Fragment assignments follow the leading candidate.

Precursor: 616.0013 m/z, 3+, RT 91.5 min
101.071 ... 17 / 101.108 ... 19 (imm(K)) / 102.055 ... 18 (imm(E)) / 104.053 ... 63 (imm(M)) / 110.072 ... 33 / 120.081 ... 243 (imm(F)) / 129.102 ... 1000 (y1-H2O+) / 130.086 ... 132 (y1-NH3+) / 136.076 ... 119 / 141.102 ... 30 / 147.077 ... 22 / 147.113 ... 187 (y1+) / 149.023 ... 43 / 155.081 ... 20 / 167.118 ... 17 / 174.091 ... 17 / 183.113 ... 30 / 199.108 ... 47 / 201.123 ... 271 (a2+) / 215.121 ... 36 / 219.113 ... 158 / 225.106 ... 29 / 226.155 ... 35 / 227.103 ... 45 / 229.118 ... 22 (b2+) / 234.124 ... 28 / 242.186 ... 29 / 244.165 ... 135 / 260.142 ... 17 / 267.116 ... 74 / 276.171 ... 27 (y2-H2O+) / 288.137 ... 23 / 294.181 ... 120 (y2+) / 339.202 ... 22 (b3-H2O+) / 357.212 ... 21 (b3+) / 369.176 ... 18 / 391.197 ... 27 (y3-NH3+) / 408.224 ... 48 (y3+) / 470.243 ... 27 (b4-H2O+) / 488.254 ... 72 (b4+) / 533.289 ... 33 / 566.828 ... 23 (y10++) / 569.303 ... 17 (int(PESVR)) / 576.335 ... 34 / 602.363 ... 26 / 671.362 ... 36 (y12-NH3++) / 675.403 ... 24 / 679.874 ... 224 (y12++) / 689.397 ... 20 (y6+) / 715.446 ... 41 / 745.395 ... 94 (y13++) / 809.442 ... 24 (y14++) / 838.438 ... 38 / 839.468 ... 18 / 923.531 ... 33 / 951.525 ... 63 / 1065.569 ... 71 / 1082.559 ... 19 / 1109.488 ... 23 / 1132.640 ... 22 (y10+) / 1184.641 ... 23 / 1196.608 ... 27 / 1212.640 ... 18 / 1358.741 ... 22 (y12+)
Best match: DLKMPESVRTPALNFK, very high, 99%
Modified residues: none; Molecular formula: C82H136N22O24S; Calculated mass: 1844.9819 Da; Mass error: +0.1 ppm; Share of listed intensity explained: 65%; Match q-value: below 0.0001; Species: Mus musculus; Precursor neutral mass: 1844.982 Da; Residues the ladder does not order: D1-L2, P5-E6, S7-T10, P11-L13

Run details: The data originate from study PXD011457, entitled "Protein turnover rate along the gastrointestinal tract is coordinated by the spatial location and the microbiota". Source organism: Mus musculus. Sample details: fraction: SAX fraction pH 11. Peptides were generated by digestion with trypsin. Ions fragmented via HCD.